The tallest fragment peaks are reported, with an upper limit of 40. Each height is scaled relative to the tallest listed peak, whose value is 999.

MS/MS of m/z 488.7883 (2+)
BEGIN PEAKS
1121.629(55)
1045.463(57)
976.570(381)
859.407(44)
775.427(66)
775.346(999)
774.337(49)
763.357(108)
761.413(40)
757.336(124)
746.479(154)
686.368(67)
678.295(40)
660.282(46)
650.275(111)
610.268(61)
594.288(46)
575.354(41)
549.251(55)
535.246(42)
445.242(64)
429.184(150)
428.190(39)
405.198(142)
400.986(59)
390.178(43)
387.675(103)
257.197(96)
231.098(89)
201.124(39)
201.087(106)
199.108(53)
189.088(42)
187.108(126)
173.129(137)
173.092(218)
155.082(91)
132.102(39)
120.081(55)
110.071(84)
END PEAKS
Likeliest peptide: TESALSKKL
How sure: likely
Observed mass: 975.562 Da
Peak assignments: y1 (132.102); y7 (746.479); b2 (231.098); p (976.570)

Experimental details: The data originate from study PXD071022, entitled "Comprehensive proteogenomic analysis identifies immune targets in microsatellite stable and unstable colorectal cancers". The sample comes from Homo sapiens. Sample details: material: primary tumor tissue (colon); clinical group: colorectal adenocarcinoma; extract: HLA class I peptides (W6/32 immunoprecipitation). Data were acquired on peptides that had not been treated with a protease. The experiment used Orbitrap Ascend as its mass spectrometer.